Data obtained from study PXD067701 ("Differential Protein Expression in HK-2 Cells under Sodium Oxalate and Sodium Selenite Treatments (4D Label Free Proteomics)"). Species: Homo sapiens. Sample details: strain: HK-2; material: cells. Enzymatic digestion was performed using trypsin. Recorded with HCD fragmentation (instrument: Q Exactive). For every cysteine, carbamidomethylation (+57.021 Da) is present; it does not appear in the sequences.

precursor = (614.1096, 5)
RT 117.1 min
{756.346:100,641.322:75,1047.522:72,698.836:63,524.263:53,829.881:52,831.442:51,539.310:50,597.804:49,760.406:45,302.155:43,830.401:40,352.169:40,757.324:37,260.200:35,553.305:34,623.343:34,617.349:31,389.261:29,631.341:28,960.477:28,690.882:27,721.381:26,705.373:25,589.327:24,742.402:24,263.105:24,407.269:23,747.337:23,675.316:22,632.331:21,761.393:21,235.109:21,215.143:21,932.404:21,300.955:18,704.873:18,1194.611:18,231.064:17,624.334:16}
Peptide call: KFISDKDASIVGFFDDSFSEAHSEFLK
ID confidence: very high, 99%
Mods: none; Chemical formula: C141H204N32O45; Theoretical neutral mass: 3065.4658 Da; Cleavages seen: 15 of 26; Protein match: Protein disulfide-isomerase A3 (PDIA3, P30101); Protein's organism: Homo sapiens; Order not shown by the fragments: K1-I3, S4-I10, V11-G12, S23-E24, L26-K27
Peak annotations:
y13^2+	756.35
y11^2+	641.32
y9	1047.52
y12^2+	698.84
y9^2+	524.26
y14^2+	829.88
y7	831.44
y10^2+	597.80
y6	760.41
int GFF	352.17
y2	260.20
b10^2+	553.31
y5	623.34
b3	389.26
b12^2+	631.34
y8	960.48
b13^2+ isotope	705.37
y6-H2O	742.40
int FD	263.11
y3	407.27
y13-H2O^2+	747.34
int SF	235.11
b13^2+	704.87
y10	1194.61
int DD	231.06